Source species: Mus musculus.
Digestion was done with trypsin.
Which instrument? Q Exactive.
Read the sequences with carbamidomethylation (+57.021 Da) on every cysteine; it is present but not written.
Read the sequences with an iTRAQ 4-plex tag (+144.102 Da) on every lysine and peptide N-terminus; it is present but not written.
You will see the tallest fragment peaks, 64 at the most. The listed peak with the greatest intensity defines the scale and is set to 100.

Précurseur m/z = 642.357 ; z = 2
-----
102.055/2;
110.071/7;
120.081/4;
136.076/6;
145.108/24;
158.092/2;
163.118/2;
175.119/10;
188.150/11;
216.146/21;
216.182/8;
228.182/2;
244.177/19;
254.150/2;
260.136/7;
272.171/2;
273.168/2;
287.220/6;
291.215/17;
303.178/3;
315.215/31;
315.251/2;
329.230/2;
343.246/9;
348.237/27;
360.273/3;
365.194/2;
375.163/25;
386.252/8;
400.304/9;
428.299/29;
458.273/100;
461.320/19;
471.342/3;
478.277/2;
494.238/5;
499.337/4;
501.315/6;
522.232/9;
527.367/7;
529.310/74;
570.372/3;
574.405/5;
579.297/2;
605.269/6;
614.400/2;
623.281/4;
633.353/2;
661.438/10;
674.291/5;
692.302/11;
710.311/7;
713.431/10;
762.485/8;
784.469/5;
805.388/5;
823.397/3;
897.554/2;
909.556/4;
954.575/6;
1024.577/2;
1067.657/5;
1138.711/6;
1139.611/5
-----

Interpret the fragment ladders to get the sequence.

The precursor at m/z 642.357, charge 2+, has a neutral mass of 1282.699 Da.

y series, read from the C-terminus, starting from water plus a proton (19.018):
y1 291.215: +272.197 = K(+144.10)
y2 348.237: +57.022 = G
y3 461.320: +113.083 = L/I
y4 574.405: +113.085 = L/I
y5 661.438: +87.033 = S
y6 762.485: +101.047 = T
y7 909.556: +147.071 = F
y8 1024.577: +115.021 = D
From the last y ion to the whole peptide (MH+): 259.13 = D with the terminal +144.10

The b-ion series, read from the N-terminus, with a start of 1.007 (one proton):
b1 260.136: +259.129 = D with the terminal +144.10
b2 375.163: +115.027 = D
b3 522.232: +147.069 = F
b4 623.281: +101.049 = T
b5 710.311: +87.030 = S
b6 823.397: +113.086 = L/I
MH+ less water exceeds the last b ion by 442.30, corresponding to unidentified residues

The spectrum matches DDFTSIIGK, whose calculated mass is 1282.701 Da. Note that the steps do not separate L from I.

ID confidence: very strong, 99%
Peaks accounted for:
| m/z | ion |
|---|---|
| 348.24 | y2 |
| 375.16 | b2 |
| 145.11 | intact tag |
| 461.32 | y3 |
| 291.22 | y1 |
| 692.30 | b5-H2O |
| 661.44 | y5 |
| 522.23 | b3 |
| 762.49 | y6 |
| 260.14 | b1 |
| 710.31 | b5 |
| 605.27 | b4-H2O |
| 494.24 | a3 |
| 574.41 | y4 |
| 805.39 | b6-H2O |
| 120.08 | Imm-F |
| 623.28 | b4 |
| 909.56 | y7 |
| 823.40 | b6 |
| 1024.58 | y8 |
| 633.35 | prec-H2O^2 |